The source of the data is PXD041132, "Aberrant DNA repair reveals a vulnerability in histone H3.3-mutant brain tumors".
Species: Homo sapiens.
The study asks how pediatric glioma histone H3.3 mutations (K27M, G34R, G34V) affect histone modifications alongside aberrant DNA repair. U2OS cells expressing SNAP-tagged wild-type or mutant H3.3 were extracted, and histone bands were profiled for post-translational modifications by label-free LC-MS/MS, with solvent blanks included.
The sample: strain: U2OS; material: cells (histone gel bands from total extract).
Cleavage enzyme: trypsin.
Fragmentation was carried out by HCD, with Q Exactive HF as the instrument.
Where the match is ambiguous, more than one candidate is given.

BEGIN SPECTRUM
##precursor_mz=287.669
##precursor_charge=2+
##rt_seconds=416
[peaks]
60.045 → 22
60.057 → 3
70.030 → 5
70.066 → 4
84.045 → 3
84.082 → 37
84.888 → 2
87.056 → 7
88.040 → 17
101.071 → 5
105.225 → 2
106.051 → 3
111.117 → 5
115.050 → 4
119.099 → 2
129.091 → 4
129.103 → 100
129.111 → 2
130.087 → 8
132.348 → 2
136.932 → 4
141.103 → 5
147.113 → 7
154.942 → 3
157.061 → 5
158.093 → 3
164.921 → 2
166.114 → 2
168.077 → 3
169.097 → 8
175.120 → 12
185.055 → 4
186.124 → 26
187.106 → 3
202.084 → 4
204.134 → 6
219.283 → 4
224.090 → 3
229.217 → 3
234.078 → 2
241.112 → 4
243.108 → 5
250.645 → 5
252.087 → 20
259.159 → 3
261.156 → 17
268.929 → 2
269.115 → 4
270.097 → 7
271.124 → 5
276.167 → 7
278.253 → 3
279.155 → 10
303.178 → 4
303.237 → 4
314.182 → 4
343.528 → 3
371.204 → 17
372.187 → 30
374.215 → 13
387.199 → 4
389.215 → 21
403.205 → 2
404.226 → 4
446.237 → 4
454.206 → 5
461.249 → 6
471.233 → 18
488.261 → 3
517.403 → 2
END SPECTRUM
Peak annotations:
- 147.113: y1 +K
- 204.134: y2 +G
- 261.156: y3 +G
- 389.215: y5 +GA
- 446.237: y6 +G
- 186.124: b2 +KG
- 314.182: b4 +GA
- 371.204: b5 +G
- 129.103: y1-H2O
- 130.087: y1-NH3
- 187.106: y2-NH3
- 372.187: y5-NH3
- 169.097: b2-NH3
- 279.155: precursor-NH3^2
- 243.108: int GGAG
- 84.082: imm. K-NH3
Suggested sequence: KGGAGGK
Probability: 0.90
Modifications: none
Formula: C23H43N9O8
Cleavages seen: 5 of 6
Protein match: Programmed cell death protein 4 (PDCD4, Q53EL6)
Protein positions: 115-121
Observed mass: 573.323 Da